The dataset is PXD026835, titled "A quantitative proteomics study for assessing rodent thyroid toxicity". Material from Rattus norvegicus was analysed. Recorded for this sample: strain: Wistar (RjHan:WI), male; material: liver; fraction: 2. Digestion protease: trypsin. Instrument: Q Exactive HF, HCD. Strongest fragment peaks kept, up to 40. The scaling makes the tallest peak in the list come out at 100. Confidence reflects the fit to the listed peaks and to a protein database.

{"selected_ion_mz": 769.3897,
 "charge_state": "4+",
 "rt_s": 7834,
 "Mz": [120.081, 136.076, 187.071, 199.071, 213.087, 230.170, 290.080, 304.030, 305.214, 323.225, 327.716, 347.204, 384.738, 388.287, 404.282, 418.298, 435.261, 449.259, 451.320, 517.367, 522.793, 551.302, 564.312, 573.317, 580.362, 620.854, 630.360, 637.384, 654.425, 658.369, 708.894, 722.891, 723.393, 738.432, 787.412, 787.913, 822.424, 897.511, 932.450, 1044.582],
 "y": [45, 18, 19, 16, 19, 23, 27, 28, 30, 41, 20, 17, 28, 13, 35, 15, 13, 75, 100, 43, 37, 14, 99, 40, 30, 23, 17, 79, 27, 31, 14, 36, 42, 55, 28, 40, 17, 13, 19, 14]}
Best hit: [TMTpro]-VIHNEFTLGEEC[Carbamidomethyl]ELETMTGEK[TMTpro], very high, 99%
Modified residues: a TMTpro tag on the N-terminus, carbamidomethylation on C12 and a TMTpro tag on K21 | Formula: C120[13C]14H214N28[15N]4O45S2 | Theoretical neutral mass: 3073.5233 Da | Intensity explained: 78% | Protein match: Fatty acid-binding protein, liver (Fabp1, P02692) | Protein's organism: Rattus norvegicus | Observed mass: 3073.530 Da
Marked peaks: 451.320 y1, 580.362 y2, 637.384 y3, 738.432 y4, 404.282 b1, 517.367 b2, 654.425 b3, 327.716 b3++, 384.738 b4++, 897.511 b5, 449.259 b5++, 1044.582 b6, 522.793 b6++, 573.317 b7++, 658.369 b9++, 722.891 b10++, 787.412 b11++, 564.312 b7-H2O++, 620.854 b8-H2O++, 187.071 internal GE, 290.080 internal EC[Carbamidomethyl], 120.081 imm(F), 305.214 intact tag, 723.393 b10++ 13C, 787.913 b11++ 13C